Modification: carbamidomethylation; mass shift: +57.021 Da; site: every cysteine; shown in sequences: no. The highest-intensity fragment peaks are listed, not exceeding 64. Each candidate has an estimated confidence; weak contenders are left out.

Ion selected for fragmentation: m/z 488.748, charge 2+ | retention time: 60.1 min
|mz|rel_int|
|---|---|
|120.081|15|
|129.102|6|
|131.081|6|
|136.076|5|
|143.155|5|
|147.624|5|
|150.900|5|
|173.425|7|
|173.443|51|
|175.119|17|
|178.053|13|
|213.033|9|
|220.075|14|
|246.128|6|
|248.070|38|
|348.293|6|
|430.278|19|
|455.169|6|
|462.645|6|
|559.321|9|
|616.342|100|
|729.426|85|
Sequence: SCIGEALAR (near certain)
PTMs: only the fixed ones; Monoisotopic mass: 975.4808 Da; Explained intensity: 65%; Order not fixed by the main ion series: S1-C2, A6-A8
Peak annotations: 175.119 is y1, 220.075 is a2, 248.070 is b2, 430.278 is y4, 559.321 is y5, 616.342 is y6, 729.426 is y7

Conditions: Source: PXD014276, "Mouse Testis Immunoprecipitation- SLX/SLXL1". Material from Mus musculus was analysed. Experimental condition: material: testis lysate; treatment: SLX/SLXL1 antibody immunoprecipitation. Protease: trypsin. The fragments were produced by HCD.